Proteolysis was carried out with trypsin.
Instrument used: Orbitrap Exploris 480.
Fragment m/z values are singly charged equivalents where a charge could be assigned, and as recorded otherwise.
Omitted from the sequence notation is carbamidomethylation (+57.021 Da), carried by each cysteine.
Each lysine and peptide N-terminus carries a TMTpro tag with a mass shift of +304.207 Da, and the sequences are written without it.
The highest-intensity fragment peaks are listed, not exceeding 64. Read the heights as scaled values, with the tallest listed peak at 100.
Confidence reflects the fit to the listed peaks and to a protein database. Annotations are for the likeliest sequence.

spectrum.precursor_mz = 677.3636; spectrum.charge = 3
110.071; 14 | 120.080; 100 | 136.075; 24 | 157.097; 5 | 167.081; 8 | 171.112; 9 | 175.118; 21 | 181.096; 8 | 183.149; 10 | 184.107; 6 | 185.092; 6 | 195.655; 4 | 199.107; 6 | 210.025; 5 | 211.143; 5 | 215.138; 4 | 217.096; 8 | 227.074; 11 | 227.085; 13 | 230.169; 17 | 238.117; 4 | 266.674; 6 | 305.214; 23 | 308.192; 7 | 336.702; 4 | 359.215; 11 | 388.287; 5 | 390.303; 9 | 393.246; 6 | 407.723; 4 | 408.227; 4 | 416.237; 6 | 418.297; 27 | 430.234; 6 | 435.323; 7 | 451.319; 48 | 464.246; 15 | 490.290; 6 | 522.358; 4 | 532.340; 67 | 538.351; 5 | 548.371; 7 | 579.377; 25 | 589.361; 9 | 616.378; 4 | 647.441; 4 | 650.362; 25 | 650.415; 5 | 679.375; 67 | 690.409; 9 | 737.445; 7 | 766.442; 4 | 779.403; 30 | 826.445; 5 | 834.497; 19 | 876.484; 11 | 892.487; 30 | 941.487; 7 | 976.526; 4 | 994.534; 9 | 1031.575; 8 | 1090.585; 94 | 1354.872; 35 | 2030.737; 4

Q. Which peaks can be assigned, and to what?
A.
m/z 175.118: y1 +R
m/z 650.362: y5
m/z 779.403: y6 +E
m/z 892.487: y7 +L
m/z 1090.585: y9 +PT
m/z 418.297: b1 +I
m/z 532.340: b2 +N
m/z 679.375: b3 +M(+15.99)
m/z 826.445: b4 +F
m/z 876.484: b5-CH4SO
m/z 390.303: a1
m/z 171.112: internal PT-CO
m/z 181.096: internal PT-H2O
m/z 199.107: internal PT
m/z 215.138: internal TL
m/z 120.080: imm. F
m/z 136.075: imm. Y
m/z 305.214: tag ion

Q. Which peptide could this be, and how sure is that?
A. INM(+15.99)FNPTLEAQYIR (near certain)

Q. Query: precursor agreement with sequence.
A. The error is +3.1 ppm, given a calculated m/z of 677.3615.

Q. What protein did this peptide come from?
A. Lactadherin (Mfge8, P70490), residues 235 to 248.

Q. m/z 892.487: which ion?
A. The signal at m/z 892.487 corresponds to y7, namely the last 7 residues (LEAQYIR), charge 1+.

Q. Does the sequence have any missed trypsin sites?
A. None.